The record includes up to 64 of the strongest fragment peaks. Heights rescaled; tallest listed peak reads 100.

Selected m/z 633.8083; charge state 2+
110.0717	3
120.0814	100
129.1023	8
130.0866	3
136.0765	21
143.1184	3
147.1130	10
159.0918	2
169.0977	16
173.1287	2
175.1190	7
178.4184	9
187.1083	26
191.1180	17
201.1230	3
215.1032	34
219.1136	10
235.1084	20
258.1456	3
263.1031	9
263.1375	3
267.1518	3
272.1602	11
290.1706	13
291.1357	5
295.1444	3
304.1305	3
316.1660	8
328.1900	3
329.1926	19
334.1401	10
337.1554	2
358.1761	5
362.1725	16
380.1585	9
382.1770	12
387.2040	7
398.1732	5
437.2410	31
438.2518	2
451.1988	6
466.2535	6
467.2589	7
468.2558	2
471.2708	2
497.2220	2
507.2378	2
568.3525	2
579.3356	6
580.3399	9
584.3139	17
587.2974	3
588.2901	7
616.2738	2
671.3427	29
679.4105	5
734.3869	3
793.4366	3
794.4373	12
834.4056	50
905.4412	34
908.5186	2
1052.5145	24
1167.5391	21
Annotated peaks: immonium F 120.0814, y1-H2O 129.1023, y1-NH3 130.0866, immonium Y 136.0765, y1 147.1130, a2 187.1083, internal FA-CO 191.1180, b2 215.1032, internal FA 219.1136, internal AY 235.1084, internal DF 263.1031, internal FE(+14.02)-CO 263.1375, internal FF-CO 267.1518, y2-H2O 272.1602, y2 290.1706, internal FE(+14.02) 291.1357, internal FF 295.1444, internal DFA 334.1401, b3 362.1725, internal YSF-H2O 380.1585, internal FAY 382.1770, internal YSF 398.1732, y3 437.2410, y4 584.3139, y5 671.3427, y6 834.4056, y7 905.4412, y8 1052.5145, y9 1167.5391
Candidate sequences: {"VDFAYSFFE(+14.02)K": "90%"}
Mods: methylation on E9; Formula: C63H83N11O17; Theoretical neutral mass: 1265.5968 Da; Precursor error: +4.1 ppm; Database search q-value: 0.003; Order not fixed by the main ion series: none

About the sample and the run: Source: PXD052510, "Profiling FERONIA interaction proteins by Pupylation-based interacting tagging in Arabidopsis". This sample is of Arabidopsis thaliana origin. Recorded for this sample: strain: Col-0; extract: anti-FLAG immunoprecipitation of pupylated proteins. The sample was digested using trypsin. Fragmentation: HCD; instrument: Orbitrap Fusion Lumos.